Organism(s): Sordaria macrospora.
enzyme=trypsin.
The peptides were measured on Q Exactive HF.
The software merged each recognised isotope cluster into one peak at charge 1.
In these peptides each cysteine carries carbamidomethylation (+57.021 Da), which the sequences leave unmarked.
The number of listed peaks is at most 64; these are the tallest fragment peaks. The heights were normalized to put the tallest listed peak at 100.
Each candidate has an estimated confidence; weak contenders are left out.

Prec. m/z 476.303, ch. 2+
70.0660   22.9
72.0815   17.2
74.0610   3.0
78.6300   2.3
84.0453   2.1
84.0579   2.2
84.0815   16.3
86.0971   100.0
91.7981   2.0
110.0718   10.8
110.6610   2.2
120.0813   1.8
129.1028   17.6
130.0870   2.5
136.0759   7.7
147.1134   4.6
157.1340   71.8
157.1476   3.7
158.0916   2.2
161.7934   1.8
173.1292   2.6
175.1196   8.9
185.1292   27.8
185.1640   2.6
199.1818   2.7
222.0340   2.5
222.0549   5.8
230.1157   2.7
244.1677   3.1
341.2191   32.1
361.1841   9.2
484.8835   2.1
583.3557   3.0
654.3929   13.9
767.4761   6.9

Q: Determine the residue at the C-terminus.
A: It is lysine (K).

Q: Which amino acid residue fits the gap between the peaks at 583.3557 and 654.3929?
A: The spacing of 71.0372 matches alanine (A), whose residue mass is 71.0371.

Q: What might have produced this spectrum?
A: AIIANKPPK
Certainty: 0.99

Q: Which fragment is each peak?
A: 70.0660 is immonium P, 84.0815 is immonium K-NH3, 86.0971 is immonium L/I, 129.1028 is y1-H2O, 130.0870 is y1-NH3, 147.1134 is y1, 157.1340 is a2, 185.1292 is b2, 244.1677 is y2, 341.2191 is y3, 583.3557 is y5, 654.3929 is y6, 767.4761 is y7

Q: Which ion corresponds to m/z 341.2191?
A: The peak at m/z 341.2191 comes from y3, that is, the last 3 residues (PPK), charge 1+.

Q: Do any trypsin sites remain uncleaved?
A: No, none.